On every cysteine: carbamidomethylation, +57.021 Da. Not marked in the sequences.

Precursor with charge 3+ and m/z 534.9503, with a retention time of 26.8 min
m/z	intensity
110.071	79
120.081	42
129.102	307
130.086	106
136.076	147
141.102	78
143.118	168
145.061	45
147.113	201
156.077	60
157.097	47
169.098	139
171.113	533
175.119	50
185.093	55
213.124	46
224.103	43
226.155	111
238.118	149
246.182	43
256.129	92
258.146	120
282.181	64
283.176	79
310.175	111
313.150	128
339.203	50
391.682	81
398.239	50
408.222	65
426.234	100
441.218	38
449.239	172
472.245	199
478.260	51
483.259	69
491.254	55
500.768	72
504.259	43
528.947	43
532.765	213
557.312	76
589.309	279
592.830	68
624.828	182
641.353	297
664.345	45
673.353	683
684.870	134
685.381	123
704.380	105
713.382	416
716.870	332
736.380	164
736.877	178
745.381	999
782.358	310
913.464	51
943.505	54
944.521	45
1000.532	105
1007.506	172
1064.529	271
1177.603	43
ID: LGSPALGPKPPM(ox)MYK, likely; else LGSPALGPKPPMM(ox)YK, unlikely
What each peak is (best match): 745.38 (y14++) | 673.35 (y12++) | 171.11 (b2) | 713.38 (y14-CH4SO++) | 716.87 (y13++) | 782.36 (y6) | 129.10 (y1-H2O) | 641.35 (y12-CH4SO++) | 589.31 (y10++) | 1064.53 (y9) | 532.77 (y9++) | 147.11 (y1) | 624.83 (y11++) | 736.88 (y14-H2O++ isotope) | 1007.51 (y8) | 449.24 (y12+++) | 143.12 (a2) | 736.38 (y14-H2O++) | 238.12 (internal SPA-H2O) | 136.08 (imm Y) | 169.10 (internal PA) | 684.87 (y13-CH4SO++) | 313.15 (internal GSPA) | 258.15 (b3) | 226.16 (internal PK) | 310.18 (y2) | 130.09 (y1-NH3) | 1000.53 (y9-CH4SO) | 426.23 (b5) | 256.13 (internal SPA) | 391.68 (y6++) | 283.18 (internal GPK) | 141.10 (internal PA-CO) | 557.31 (y10-CH4SO++) | 500.77 (y9-CH4SO++) | 592.83 (y11-CH4SO++) | 408.22 (b5-H2O) | 282.18 (internal PAL) | 185.09 (internal SP) | 943.51 (y8-CH4SO) | 339.20 (internal PALG) | 398.24 (a5) | 157.10 (internal SP-CO) | 145.06 (internal GS) | 528.95 (prec-H2O+++) | 1177.60 (y10) | 504.26 (y8++) | 441.22 (y3)

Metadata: The sample derives from Scophthalmus maximus. Experimental condition: material: liver lipid droplets; time: 48 hours post-injection; treatment: PBS injection (control). The proteins underwent trypsin digestion. Note that the data were acquired on Q Exactive HF with HCD fragmentation.